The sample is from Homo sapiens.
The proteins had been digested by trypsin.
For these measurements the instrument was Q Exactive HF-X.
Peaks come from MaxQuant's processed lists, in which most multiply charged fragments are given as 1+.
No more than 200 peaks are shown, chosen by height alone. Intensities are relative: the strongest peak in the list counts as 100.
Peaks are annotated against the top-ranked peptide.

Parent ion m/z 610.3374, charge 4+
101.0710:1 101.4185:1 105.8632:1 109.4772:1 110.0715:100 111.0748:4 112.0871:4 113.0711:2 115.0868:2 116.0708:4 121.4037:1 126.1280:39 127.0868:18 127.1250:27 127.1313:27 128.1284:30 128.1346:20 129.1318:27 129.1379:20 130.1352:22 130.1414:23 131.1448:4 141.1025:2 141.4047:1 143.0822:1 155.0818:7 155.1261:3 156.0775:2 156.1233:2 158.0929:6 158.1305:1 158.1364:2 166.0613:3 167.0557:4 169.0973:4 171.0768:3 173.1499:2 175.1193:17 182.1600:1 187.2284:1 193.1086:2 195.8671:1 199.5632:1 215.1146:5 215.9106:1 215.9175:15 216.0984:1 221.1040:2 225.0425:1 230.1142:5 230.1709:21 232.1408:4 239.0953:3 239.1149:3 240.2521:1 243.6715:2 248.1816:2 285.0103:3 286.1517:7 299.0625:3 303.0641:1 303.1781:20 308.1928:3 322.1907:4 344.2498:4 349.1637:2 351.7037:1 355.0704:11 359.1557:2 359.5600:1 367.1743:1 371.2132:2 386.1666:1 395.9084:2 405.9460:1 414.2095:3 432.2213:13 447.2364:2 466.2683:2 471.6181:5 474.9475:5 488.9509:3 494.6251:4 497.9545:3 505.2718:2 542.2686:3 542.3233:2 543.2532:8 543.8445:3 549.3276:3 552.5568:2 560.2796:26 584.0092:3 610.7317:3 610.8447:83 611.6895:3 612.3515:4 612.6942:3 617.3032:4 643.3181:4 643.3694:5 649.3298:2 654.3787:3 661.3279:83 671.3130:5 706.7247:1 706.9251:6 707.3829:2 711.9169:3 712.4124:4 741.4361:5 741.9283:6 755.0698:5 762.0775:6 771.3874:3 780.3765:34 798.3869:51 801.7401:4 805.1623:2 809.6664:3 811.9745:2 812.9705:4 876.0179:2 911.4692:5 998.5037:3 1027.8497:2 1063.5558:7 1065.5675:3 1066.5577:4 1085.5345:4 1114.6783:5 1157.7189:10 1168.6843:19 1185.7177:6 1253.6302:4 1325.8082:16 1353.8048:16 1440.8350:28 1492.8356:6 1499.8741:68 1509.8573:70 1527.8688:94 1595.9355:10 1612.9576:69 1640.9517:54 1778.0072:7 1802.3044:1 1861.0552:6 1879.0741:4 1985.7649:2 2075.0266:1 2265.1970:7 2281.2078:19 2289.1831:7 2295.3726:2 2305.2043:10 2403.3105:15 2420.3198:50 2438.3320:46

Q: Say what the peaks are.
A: y1 175.1193 | y2 232.1408 | y3 303.1781 | y4 432.2213 | y5 560.2796 | y6 661.3279 | y7 798.3869 | y8 911.4692 | y9 998.5037 | y10 1085.5345 | y12 1253.6302 | b3 643.3694 | b3 2+ 322.1907 | b6 1114.6783 | b7 1185.7177 | b7 3+ 395.9084 | b9 1353.8048 | b10 1440.8350 | b11 1527.8688 | b12 1640.9517 | b13 1778.0072 | b14 1879.0741 | y1-NH3 158.0929 | y2-NH3 215.1146 | y3-NH3 286.1517 | y4-H2O 414.2095 | y5-H2O 542.2686 | y5-NH3 543.2532 | y6-H2O 643.3181 | y7-H2O 780.3765 | y8-H2O 2+ 447.2364 | b6-NH3 2+ 549.3276 | b7-NH3 1168.6843 | b10-H2O 2+ 711.9169 | b10-NH3 2+ 712.4124 | b11-H2O 1509.8573 | b12-H2O 2+ 811.9745 | b14-H2O 1861.0552 | a7 1157.7189 | a9 1325.8082 | a11 1499.8741 | a12 1612.9576 | precursor 2438.3320 | int(AP-CO) 141.1025 | int(AP) 169.0973 | int(HT-H2O) 221.1040 | int(TQ) 230.1142 | int(HT) 239.1149 | int(HTQ-H2O) 349.1637 | int(TQE) 359.1557 | int(HTQ) 367.1743 | int(QEAG) 386.1666 | immonium Q 101.0710 | immonium H 110.0715 | immonium R-NH3 112.0871 | whole tag 230.1709 | tag reporter 126.1280 | tag reporter 127.1250 | tag reporter 127.1313 | tag reporter 128.1284 | tag reporter 128.1346 | tag reporter 129.1318 | tag reporter 129.1379 | tag reporter 130.1352 | tag reporter 130.1414 | tag reporter 131.1448 | immonium H isotope 111.0748

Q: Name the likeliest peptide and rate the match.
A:
* [TMT6plex]-RQEGGK[TMT6plex]APASSLHTQEAGR (confidence 99%)

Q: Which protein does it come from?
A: Supervillin (SVIL, O95425), residues 1149 to 1167.

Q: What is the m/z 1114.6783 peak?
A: m/z 1114.6783 is assigned as b6, that is, the first 6 residues (RQEGGK), charge 1+.